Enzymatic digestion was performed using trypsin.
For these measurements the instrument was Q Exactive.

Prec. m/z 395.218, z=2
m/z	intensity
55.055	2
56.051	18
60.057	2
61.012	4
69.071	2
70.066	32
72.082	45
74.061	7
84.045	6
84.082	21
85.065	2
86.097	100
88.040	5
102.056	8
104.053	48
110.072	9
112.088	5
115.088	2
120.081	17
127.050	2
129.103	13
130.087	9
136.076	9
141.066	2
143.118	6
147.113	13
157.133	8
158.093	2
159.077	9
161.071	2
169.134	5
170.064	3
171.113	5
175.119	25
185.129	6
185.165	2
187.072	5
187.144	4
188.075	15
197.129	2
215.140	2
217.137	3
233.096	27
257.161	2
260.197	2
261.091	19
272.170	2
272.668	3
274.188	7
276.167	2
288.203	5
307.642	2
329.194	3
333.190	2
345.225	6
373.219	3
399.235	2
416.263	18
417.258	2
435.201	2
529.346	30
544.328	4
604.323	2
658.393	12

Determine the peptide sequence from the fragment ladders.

Neutral mass 788.421 Da (precursor m/z 395.218, 2+).

y fragments, read from the C-terminus, starting with one water and one proton (19.018):
y1 175.119: +156.101 = R
y2 274.188: +99.069 = V
y3 345.225: +71.037 = A
y4 416.263: +71.038 = A
y5 529.346: +113.083 = L/I
y6 658.393: +129.047 = E
Going from the last y ion to the whole peptide (MH+): 131.04 = M

Calculated mass 788.421 Da; matched peptide MELAAVR. Note that the steps do not separate L from I.

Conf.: 99%
Annotation:
immonium V 72.08
immonium E-H2O 84.05
immonium L/I 86.10
immonium E 102.06
immonium M 104.05
immonium R-NH3 112.09
int. AV-CO 143.12
int. LA-CO 157.13
y1-NH3+ 158.09
int. AV 171.11
y1+ 175.12
int. LA 185.13
a2+ 233.10
y2-NH3+ 257.16
b2+ 261.09
y2+ 274.19
y3+ 345.23
y4-NH3+ 399.24
y4+ 416.26
y5+ 529.35
y6+ 658.39